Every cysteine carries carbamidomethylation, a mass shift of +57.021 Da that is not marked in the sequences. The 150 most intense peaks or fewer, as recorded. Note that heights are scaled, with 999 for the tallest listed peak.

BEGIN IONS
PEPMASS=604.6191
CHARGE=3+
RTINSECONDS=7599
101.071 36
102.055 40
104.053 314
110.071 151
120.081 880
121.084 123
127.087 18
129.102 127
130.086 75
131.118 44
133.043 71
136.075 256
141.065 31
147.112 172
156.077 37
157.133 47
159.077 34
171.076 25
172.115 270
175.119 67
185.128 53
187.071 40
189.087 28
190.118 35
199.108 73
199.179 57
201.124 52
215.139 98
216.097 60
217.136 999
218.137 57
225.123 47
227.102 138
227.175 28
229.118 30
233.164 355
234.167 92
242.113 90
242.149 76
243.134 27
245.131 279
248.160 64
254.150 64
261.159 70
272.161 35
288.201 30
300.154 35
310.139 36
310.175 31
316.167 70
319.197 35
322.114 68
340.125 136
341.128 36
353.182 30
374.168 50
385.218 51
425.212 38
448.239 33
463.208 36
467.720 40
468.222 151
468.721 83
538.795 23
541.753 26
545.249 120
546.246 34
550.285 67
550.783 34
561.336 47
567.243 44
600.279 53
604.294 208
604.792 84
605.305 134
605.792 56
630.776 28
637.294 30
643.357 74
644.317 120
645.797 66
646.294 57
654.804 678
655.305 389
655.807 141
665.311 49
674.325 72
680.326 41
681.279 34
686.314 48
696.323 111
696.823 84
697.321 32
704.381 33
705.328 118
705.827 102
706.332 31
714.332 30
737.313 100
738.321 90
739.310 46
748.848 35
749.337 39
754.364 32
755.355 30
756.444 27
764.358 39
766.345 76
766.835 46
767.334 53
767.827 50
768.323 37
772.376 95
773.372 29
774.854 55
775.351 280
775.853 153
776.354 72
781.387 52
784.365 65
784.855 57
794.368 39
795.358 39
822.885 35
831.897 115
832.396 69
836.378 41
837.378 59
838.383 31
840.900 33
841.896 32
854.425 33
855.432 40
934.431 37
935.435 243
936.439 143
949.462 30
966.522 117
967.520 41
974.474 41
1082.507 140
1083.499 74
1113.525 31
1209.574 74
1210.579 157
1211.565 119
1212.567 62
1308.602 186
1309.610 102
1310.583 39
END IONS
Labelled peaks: a2 at 217.14, imm. F at 120.08, y10^2+ at 654.80, y10^2+ M+1 at 655.31, imm. M at 104.05, y13-18^2+ at 775.35, b2 at 245.13, imm. Y at 136.08, y7 at 935.44, y10 at 1308.60, y1 at 147.11, y13-18^2+ M+1 at 775.85, imm. H at 110.07, y7^2+ at 468.22, y7 M+1 at 936.44, y10^2+ M+2 at 655.81, y8 at 1082.51, internal PE at 227.10, y1-18 at 129.10, imm. F M+1 at 121.08, y4 at 545.25, y5 at 644.32, y11^2+ at 705.33, y14-18^2+ at 831.90, y11-18^2+ at 696.32, y10 M+1 at 1309.61, y11^2+ M+1 at 705.83, y6 at 772.38, y11-18^2+ M+1 at 696.82, y7^2+ M+1 at 468.72, y1-17 at 130.09, internal TP at 199.11, y13-18^2+ M+2 at 776.35, imm. C(cam) at 133.04, b3 at 316.17, y14-18^2+ M+1 at 832.40, y10-18^2+ at 645.80, y13^2+ at 784.37, y2 at 248.16, internal LAS-18 at 254.15, y10-18^2+ M+1 at 646.29, a2 M+1 at 218.14, internal LA at 185.13, y3 at 385.22, internal PEF at 374.17, internal LA-28 at 157.13, imm. E at 102.06, internal PEFYQV at 764.36, imm. Q at 101.07, y12^2+ at 748.85, internal LAS at 272.16, internal AS at 159.08, y14^2+ at 840.90, y11-18^2+ M+2 at 697.32, y6-18 at 754.36, internal AS-18 at 141.07, y11^2+ M+2 at 706.33, y6-17 at 755.36, y6 M+1 at 773.37, internal ST at 189.09, y8^2+ at 541.75, internal ST-18 at 171.08
Suggested sequence: MLASTPEFYQVCHTK
Estimated probability: 99%
Could also be: n/a
Chemical formula: C80H122N20O24S2; Matched intensity: 62%; Bonds covered: 13 of 14; Protein's organism: Homo sapiens; Neutral mass: 1810.835 Da; Order not fixed by the main ion series: P6-E7

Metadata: Sampled organism(s): Homo sapiens. The fragments were produced by HCD.